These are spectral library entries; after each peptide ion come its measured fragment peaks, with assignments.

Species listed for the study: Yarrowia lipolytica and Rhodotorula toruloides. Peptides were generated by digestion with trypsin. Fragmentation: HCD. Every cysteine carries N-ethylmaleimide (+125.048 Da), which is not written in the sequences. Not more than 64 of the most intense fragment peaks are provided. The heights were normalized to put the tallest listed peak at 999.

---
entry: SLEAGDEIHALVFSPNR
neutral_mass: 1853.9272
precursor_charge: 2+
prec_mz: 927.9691
peak_mz: [110.070, 173.127, 175.118, 178.326, 201.122, 312.157, 330.165, 348.185, 355.123, 369.186, 373.134, 386.214, 401.201, 449.234, 473.245, 520.785, 539.329, 555.239, 573.252, 620.314, 623.274, 641.846, 665.305, 684.280, 699.359, 702.293, 719.382, 727.872, 763.389, 797.366, 812.369, 813.377, 815.376, 818.906, 827.911, 832.465, 884.451, 903.502, 909.912, 910.389, 918.935, 924.439, 952.435, 960.444, 995.477, 1023.474, 1040.561, 1062.489, 1136.557, 1148.532, 1149.527, 1153.645, 1235.620, 1265.636, 1282.685, 1382.687, 1397.714, 1410.642, 1451.706, 1454.736, 1469.724, 1525.762, 1612.697, 1654.809]
RelativeIntensity: [32, 216, 57, 48, 164, 34, 181, 36, 39, 76, 75, 214, 52, 43, 296, 93, 79, 66, 70, 468, 40, 52, 52, 72, 59, 153, 405, 202, 460, 38, 32, 42, 103, 153, 364, 375, 54, 557, 54, 45, 427, 62, 255, 48, 46, 333, 999, 39, 329, 51, 72, 260, 292, 48, 179, 207, 104, 41, 50, 280, 100, 210, 58, 94]
ann: ["immonium H", "a2", "y1", null, "b2", "b3-H2O", "b3", null, null, "y3-NH3", "int(EAGD)", "y3", "b4", null, "y4", "y9^2", null, "b6-H2O", "b6", "y5", null, "y11^2", null, "b7-H2O", "y12^2", "b7", "y6", "y13^2", "y14^2", "b8-H2O", null, null, "b8", "y15-H2O^2", "y15^2", "y7", "y16^2", "y8", null, null, null, "a9", "b9", null, "a10", "b10", "y9", null, "b11", null, null, "y10", "b12", null, "y11", "b13", "y12", null, "b14-H2O", "y13", "b14", "y14", null, "y15"]
Reliability: near certain